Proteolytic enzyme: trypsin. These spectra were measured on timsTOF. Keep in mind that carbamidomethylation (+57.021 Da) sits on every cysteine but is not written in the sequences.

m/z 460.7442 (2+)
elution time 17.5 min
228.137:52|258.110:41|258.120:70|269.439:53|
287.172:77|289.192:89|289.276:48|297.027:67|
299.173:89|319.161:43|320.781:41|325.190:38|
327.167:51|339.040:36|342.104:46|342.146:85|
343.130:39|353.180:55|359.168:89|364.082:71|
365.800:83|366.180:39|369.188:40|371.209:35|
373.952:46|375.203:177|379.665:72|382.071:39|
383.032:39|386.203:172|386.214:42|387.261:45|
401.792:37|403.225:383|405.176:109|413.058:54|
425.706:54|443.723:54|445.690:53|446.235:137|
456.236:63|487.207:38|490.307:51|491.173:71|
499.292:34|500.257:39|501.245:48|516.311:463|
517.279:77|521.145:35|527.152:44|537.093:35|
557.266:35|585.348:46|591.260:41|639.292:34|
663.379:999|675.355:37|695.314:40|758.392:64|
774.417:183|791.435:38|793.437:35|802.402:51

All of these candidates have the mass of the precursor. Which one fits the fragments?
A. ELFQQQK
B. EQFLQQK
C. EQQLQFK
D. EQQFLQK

The answer is B. Matching b and y ions: 2 for A, 6 for B, 3 for C and 3 for D.

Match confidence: 90%
Peaks accounted for:
mz,ion
258.110,b2+
386.203,y3-NH3+
403.225,y3+
405.176,b3+
499.292,y4-NH3+
500.257,b4-H2O+
516.311,y4+
663.379,y5+
774.417,y6-NH3+
791.435,y6+